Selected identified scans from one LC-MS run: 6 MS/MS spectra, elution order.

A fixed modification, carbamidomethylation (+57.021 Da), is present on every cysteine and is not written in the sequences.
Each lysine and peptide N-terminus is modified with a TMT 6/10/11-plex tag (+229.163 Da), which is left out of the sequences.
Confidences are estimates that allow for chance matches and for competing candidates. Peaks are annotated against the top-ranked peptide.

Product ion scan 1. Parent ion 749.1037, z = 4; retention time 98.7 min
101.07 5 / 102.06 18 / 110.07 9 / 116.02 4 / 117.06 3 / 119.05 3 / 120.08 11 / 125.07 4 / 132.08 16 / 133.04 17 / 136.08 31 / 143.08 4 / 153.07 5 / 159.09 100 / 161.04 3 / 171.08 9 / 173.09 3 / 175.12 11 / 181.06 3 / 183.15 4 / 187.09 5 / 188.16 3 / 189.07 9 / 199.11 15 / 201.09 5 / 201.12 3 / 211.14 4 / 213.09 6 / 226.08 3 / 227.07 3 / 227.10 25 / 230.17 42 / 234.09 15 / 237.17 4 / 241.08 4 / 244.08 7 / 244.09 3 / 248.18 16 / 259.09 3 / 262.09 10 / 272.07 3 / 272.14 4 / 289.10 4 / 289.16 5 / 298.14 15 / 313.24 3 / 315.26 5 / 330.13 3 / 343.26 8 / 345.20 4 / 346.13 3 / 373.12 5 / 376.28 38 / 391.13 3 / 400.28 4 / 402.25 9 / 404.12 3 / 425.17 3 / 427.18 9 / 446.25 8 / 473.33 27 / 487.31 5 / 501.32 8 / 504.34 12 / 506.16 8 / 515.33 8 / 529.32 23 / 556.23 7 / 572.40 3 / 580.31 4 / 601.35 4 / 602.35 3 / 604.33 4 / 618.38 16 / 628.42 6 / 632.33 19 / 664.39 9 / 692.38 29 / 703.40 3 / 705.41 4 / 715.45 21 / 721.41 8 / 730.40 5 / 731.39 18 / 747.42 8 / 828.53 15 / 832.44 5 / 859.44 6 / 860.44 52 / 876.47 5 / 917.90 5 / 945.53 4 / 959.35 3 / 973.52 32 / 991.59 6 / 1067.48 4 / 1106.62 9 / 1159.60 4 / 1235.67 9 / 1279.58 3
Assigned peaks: 101.07 = Q immonium; 102.06 = E immonium; 133.04 = C(cam) immonium; 159.09 = W immonium; 230.17 = intact tag; 298.14 = PEA internal; 330.13 = EAE internal; 345.20 = b1; 376.28 = y1; 404.12 = CQD internal; 427.18 = PEAE internal; 446.25 = b2; 487.31 = y2-NH3; 504.34 = y2; 556.23 = PEAEE internal; 601.35 = y3-NH3; 604.33 = a3; 618.38 = y3; 632.33 = b3; 730.40 = y4-NH3; 731.39 = b4; 747.42 = y4; 832.44 = a5; 859.44 = y5-NH3; 860.44 = b5; 876.47 = y5; 917.90 = y13^2+; 945.53 = a6; 973.52 = b6; 1159.60 = b7; 1279.58 = y8
Putative peptide: DTWVELWPEAEECQDEENQK
ID confidence: 99%
Theoretical neutral mass: 2992.3802 Da | Protein match: Complement C3 (C3, Q2UVX4) | Measured neutral mass: 2992.386 Da

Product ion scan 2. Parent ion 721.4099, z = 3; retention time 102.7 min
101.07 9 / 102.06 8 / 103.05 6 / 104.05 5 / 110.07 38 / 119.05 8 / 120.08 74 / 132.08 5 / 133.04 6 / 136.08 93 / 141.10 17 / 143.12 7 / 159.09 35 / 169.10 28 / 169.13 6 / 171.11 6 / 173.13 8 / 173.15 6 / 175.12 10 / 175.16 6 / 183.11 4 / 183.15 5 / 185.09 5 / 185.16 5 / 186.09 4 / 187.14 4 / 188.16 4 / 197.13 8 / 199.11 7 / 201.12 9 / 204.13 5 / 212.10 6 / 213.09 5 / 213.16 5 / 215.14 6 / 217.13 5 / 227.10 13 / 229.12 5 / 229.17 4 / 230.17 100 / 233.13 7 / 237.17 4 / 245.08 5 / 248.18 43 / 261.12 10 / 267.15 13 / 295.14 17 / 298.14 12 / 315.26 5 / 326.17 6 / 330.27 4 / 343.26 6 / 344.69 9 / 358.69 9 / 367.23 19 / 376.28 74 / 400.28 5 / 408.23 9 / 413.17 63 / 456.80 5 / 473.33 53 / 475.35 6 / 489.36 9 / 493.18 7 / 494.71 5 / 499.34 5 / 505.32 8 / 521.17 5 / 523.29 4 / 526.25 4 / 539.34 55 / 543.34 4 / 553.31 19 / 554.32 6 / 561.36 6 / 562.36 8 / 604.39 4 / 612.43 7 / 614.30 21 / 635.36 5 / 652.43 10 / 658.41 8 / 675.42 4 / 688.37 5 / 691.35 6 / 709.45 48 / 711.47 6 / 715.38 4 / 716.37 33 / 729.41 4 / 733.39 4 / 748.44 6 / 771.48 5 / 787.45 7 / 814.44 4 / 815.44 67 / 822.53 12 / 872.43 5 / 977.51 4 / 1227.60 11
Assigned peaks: 102.06 = E immonium; 110.07 = H immonium; 136.08 = Y immonium; 159.09 = W immonium; 230.17 = intact tag; 298.14 = PAE internal; 358.69 = b3^2+; 367.23 = b1; 376.28 = y1; 408.23 = b4^2+; 413.17 = PAED internal; 526.25 = PAEDL internal; 539.34 = y2; 553.31 = b2; 614.30 = b8^2+; 652.43 = y3; 688.37 = a3; 709.45 = y4; 716.37 = b3; 787.45 = a4; 815.44 = b4; 822.53 = y5; 1227.60 = b8
Putative peptide: HWYVPAEDLLGIYK
ID confidence: 99%
Theoretical neutral mass: 2161.1978 Da | Protein match: Phosphatidylinositol-glycan-specific phospholipase D (GPLD1, F1MNM2) | Measured neutral mass: 2161.208 Da

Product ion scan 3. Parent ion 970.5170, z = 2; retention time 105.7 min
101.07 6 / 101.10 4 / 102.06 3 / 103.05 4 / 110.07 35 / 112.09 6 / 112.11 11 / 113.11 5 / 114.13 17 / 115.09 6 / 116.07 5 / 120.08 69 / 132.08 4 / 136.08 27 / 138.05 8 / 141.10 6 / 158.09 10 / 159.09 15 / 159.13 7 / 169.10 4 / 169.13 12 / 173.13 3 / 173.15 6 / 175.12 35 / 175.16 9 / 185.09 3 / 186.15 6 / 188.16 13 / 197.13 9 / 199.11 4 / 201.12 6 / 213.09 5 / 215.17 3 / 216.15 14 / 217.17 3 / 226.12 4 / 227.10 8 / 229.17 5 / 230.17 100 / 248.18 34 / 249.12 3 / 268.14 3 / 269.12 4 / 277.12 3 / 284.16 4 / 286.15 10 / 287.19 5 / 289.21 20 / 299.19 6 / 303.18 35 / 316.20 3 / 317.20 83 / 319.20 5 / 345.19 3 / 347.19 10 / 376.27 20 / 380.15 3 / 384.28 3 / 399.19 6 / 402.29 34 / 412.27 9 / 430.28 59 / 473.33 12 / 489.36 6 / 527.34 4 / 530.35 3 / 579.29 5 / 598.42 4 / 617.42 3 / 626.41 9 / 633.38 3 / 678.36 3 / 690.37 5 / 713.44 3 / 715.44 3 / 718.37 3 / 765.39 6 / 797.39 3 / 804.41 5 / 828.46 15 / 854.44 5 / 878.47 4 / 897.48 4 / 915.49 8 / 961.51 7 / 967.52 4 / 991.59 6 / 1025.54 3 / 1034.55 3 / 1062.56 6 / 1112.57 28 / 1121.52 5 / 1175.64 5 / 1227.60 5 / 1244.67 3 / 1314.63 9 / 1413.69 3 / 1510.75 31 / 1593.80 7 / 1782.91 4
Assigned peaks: 101.07 = Q immonium; 102.06 = E immonium; 112.09 = R-NH3 immonium; 120.08 = F immonium; 158.09 = y1-NH3; 169.13 = PV-CO internal; 175.12 = y1; 197.13 = PV internal; 201.12 = LS internal; 230.17 = intact tag; 249.12 = FE-CO internal; 277.12 = FE internal; 284.16 = PVS internal; 286.15 = y2-NH3; 289.21 = a1; 303.18 = y2; 317.20 = b1; 399.19 = PVSD internal; 402.29 = a2; 412.27 = b2-H2O; 430.28 = b2; 527.34 = b3; 579.29 = y4; 626.41 = b4; 678.36 = y5; 713.44 = b5; 765.39 = y6; 828.46 = b6; 878.47 = y7; 897.48 = b7-H2O; 915.49 = b7; 961.51 = precursor-H2O^2+; 1025.54 = y8; 1062.56 = b8; 1112.57 = y9; 1175.64 = b9; 1227.60 = y10; 1244.67 = b10-H2O; 1314.63 = y11; 1413.69 = y12; 1510.75 = y13
Putative peptide: SLPVSDSFLSVFEQR
ID confidence: 99%
Theoretical neutral mass: 1939.0254 Da | Protein match: Complement component C8 gamma chain (C8G, A0A3Q1MRQ2) | Measured neutral mass: 1939.019 Da

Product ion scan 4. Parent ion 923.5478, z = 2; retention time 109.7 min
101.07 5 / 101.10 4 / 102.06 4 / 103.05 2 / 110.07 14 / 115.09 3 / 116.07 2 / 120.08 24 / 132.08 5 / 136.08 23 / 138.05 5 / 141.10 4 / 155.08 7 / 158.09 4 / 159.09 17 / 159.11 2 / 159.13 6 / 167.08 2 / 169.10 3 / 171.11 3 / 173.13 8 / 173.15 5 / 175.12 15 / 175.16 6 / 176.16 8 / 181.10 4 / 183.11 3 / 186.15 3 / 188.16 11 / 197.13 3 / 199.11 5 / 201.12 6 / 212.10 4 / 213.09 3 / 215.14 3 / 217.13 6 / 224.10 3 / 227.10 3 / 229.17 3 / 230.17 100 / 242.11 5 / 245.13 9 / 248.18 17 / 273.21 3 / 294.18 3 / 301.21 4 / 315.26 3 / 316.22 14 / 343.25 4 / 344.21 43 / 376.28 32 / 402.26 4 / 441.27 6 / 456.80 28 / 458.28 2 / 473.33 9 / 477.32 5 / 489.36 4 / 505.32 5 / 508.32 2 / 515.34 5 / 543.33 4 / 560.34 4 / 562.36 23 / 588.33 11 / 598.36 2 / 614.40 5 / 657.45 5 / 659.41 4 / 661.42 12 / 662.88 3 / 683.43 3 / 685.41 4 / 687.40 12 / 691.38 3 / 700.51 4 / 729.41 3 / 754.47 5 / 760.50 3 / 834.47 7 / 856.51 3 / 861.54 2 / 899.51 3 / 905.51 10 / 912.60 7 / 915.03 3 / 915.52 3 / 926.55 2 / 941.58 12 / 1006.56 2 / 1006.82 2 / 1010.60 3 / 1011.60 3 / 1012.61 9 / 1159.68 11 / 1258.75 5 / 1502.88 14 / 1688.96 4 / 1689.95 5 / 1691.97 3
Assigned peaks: 120.08 = F immonium; 158.09 = y1-NH3; 175.12 = y1; 230.17 = intact tag; 316.22 = a1; 344.21 = b1; 441.27 = b2; 560.34 = a3; 588.33 = b3; 659.41 = a4; 687.40 = b4; 834.47 = b5; 905.51 = b6; 915.03 = precursor-NH3^2+; 941.58 = y9; 1012.61 = y10; 1159.68 = y11; 1258.75 = y12; 1502.88 = y14
Putative peptide: NPFVFAPTLLTVAAR
ID confidence: 99%
Theoretical neutral mass: 1845.0715 Da | Protein match: Afamin (AFM, G3MYZ3) | Measured neutral mass: 1845.081 Da

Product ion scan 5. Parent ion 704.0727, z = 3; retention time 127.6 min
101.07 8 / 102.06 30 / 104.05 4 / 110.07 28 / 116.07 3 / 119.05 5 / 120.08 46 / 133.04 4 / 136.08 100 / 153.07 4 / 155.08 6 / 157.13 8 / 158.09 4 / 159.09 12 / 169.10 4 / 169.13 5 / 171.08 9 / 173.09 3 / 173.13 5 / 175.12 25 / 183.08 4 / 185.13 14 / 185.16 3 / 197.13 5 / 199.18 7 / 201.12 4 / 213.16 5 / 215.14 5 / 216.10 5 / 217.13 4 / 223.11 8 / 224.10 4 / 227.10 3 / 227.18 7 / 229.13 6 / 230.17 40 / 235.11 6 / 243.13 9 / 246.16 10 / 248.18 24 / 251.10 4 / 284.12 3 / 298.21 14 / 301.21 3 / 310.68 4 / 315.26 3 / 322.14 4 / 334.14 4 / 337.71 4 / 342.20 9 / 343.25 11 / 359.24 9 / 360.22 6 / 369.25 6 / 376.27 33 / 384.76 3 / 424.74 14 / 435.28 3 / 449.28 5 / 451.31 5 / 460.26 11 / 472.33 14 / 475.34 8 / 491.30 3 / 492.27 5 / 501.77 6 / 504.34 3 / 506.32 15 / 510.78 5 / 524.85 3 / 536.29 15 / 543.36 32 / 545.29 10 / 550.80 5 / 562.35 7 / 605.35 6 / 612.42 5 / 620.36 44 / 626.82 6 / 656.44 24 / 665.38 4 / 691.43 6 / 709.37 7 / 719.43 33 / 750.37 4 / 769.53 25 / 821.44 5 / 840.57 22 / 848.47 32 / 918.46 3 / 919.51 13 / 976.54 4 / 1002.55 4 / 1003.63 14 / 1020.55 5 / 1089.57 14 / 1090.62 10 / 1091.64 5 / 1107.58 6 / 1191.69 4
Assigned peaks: 102.06 = E immonium; 136.08 = Y immonium; 155.08 = AT-H2O internal; 157.13 = AL-CO internal; 158.09 = y1-NH3; 173.09 = AT internal; 175.12 = y1; 185.13 = AL internal; 199.18 = LL-CO internal; 223.11 = SY-CO internal; 227.18 = LL internal; 229.13 = y2-NH3; 230.17 = intact tag; 235.11 = YA internal; 246.16 = y2; 251.10 = SY internal; 298.21 = ALL internal; 315.26 = a1; 322.14 = SYA internal; 343.25 = b1; 359.24 = y3; 369.25 = ALLA internal; 472.33 = y4; 506.32 = b2; 543.36 = y5; 620.36 = b3; 656.44 = y6; 691.43 = a4; 719.43 = b4; 769.53 = y7; 840.57 = y8; 848.47 = b5; 919.51 = b6; 1002.55 = b7-H2O; 1003.63 = y9; 1020.55 = b7; 1089.57 = b8-H2O; 1107.58 = b8
Putative peptide: LYNVEATSYALLALLAR
ID confidence: 99%
Theoretical neutral mass: 2109.2037 Da | Measured neutral mass: 2109.196 Da

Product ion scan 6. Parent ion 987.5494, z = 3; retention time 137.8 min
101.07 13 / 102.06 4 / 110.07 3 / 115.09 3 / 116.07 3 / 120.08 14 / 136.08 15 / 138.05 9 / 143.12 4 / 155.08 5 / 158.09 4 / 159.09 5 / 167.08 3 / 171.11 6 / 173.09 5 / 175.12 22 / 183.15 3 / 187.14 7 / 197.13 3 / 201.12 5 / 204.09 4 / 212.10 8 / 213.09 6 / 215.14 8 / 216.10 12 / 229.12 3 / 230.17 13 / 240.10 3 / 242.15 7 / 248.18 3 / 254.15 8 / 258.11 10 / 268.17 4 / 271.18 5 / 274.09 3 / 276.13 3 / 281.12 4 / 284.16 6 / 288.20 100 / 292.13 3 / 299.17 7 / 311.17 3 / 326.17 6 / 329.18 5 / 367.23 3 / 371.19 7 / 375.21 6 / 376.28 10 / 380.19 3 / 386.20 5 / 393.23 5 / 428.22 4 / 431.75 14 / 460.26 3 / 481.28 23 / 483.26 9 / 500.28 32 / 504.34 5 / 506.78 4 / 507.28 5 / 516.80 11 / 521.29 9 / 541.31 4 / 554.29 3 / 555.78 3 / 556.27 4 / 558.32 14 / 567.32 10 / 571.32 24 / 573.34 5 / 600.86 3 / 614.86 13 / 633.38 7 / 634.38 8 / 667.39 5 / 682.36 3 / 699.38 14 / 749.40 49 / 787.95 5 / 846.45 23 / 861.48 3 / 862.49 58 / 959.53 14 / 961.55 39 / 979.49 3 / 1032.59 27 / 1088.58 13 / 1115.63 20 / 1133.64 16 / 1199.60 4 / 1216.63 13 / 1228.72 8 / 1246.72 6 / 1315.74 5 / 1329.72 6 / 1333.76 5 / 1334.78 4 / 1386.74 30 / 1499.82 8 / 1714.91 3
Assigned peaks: 101.07 = Q immonium; 102.06 = E immonium; 120.08 = F immonium; 136.08 = Y immonium; 143.12 = VA-CO internal; 155.08 = AT-H2O internal; 158.09 = y1-NH3; 171.11 = VA internal; 173.09 = AT internal; 175.12 = y1; 187.14 = TL-CO internal; 197.13 = TL-H2O internal; 201.12 = LS internal; 213.09 = PD internal; 215.14 = TL internal; 216.10 = SQ internal; 229.12 = LD internal; 230.17 = intact tag; 240.10 = QE-H2O internal; 242.15 = QL internal; 258.11 = QE internal; 271.18 = y2-NH3; 276.13 = FQ internal; 288.20 = y2; 299.17 = QLG internal; 311.17 = LSQ-H2O internal; 326.17 = PDL internal; 329.18 = LSQ internal; 371.19 = LQE internal; 386.20 = y3-NH3; 393.23 = b1; 428.22 = GLQE internal; 460.26 = LFQA internal; 483.26 = y4-NH3; 500.28 = y4; 521.29 = b2; 554.29 = y5-NH3; 571.32 = y5; 634.38 = b3; 682.36 = y6-NH3; 699.38 = y6; 749.40 = b4; 846.45 = y7; 862.49 = b5; 959.53 = y8; 961.55 = b6; 1032.59 = b7; 1088.58 = y9; 1115.63 = b8-H2O; 1133.64 = b8; 1199.60 = y10-NH3; 1216.63 = y10; 1228.72 = b9-H2O; 1246.72 = b9; 1315.74 = b10-H2O; 1329.72 = y11; 1333.76 = b10; 1386.74 = y12; 1499.82 = y13; 1714.91 = y15
Putative peptide: YQLDLVATLSQLGLQELFQAPDLR
ID confidence: 99%
Theoretical neutral mass: 2959.6222 Da | Protein match: Alpha-2-antiplasmin (SERPINF2, P28800) | Measured neutral mass: 2959.626 Da

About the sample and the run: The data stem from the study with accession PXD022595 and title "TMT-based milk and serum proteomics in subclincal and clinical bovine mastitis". Biological source: Bos taurus. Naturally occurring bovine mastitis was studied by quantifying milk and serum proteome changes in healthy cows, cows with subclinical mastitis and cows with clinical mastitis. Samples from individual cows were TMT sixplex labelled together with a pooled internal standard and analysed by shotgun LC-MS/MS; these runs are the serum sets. Conditions of this sample: material: serum. Enzyme used for proteolysis: trypsin. Acquisition instrument: Q Exactive.